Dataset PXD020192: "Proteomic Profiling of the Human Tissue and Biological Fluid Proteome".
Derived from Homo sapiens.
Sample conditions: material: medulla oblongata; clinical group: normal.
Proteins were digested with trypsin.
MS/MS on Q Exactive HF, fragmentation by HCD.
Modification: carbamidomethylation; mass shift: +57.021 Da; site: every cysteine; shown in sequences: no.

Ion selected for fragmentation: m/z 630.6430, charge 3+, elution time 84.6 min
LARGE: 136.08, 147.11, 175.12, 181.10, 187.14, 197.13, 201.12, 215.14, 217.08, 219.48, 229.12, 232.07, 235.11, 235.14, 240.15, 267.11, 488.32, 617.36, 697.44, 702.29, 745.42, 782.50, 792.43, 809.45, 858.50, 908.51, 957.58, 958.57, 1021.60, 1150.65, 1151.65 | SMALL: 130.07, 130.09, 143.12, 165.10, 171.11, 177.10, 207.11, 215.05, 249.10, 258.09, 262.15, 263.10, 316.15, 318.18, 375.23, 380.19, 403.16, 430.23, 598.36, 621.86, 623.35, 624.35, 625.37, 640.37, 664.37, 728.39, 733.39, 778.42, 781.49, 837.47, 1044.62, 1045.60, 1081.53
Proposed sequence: ACPCASSAQVLQELLSR
Est. probability: 99%
Modified residues: only the fixed ones
Chemical formula: C77H132N24O27S2
Calculated monoisotopic mass: 1888.9135 Da
Matched intensity: 21%
Cleavages seen: 9 of 16
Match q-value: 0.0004
Protein: Tenascin-R (TNR, Q92752)
Species: Homo sapiens
Precursor neutral mass: 1888.907 Da
Order not fixed by the main ion series: A1-C2, P3-Q9
Fragment assignments: 175.12 is y1, 232.07 is b2, 262.15 is y2, 375.23 is y3, 488.32 is y4, 617.36 is y5, 728.39 is y6-NH3, 745.42 is y6, 858.50 is y7, 957.58 is y8